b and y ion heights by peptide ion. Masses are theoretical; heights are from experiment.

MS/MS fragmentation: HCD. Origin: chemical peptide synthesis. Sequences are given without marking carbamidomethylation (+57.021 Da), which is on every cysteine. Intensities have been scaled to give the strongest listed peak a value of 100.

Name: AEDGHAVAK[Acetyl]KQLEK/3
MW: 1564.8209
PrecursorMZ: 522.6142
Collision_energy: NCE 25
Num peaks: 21
147.113 4 y1
201.087 20 b2
276.155 1 y2
316.114 2 b3
443.771 2 y7²⁺
510.194 3 b5
525.272 2 b10²⁺
528.824 7 y9²⁺
581.231 1 b6
589.302 2 b11²⁺
597.354 6 y10²⁺
625.864 17 y11²⁺
645.393 3 y5
645.844 2 b12²⁺
680.300 2 b7
683.378 100 y12²⁺
710.365 8 b13²⁺
747.899 18 y13²⁺
751.337 1 b8
886.536 2 y7
921.442 4 b9

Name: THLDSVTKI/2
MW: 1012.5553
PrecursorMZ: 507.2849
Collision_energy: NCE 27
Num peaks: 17
132.102 7 y1
239.114 100 b2
260.197 30 y2
352.198 27 b3
361.245 16 y3
377.690 2 b7²⁺
441.738 7 b8²⁺
456.761 42 y8²⁺
460.313 2 y4
467.225 14 b4
547.345 12 y5
554.257 10 b5
653.325 29 b6
662.372 30 y6
754.373 44 b7
775.456 87 y7
882.468 7 b8

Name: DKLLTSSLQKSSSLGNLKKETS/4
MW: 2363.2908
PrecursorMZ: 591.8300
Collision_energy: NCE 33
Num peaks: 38
106.050 16 y1
207.098 7 y2
244.129 29 b2
353.211 5 y6²⁺
357.213 26 b3
410.232 6 y7²⁺
438.743 9 y8²⁺
460.256 3 y13³⁺
464.235 12 y4
470.297 10 b4
495.285 2 y9²⁺
496.947 3 b14³⁺
538.801 3 y10²⁺
540.637 3 y15³⁺
569.648 4 y16³⁺
582.317 11 y11²⁺
591.663 16 b17³⁺
592.330 100 y5
598.658 13 y17³⁺
625.833 27 y12²⁺
632.341 40 y18³⁺
658.377 6 b6
670.036 46 y19³⁺
688.375 6 b13²⁺
689.880 22 y13²⁺
705.414 6 y6
707.730 24 y20³⁺
744.917 5 b14²⁺
745.409 18 b7
753.910 9 y14²⁺
810.452 9 y15²⁺
819.457 4 y7
830.449 4 b16²⁺
853.968 10 y16²⁺
876.479 8 y8
897.484 21 y17²⁺
948.008 20 y18²⁺
986.552 4 b9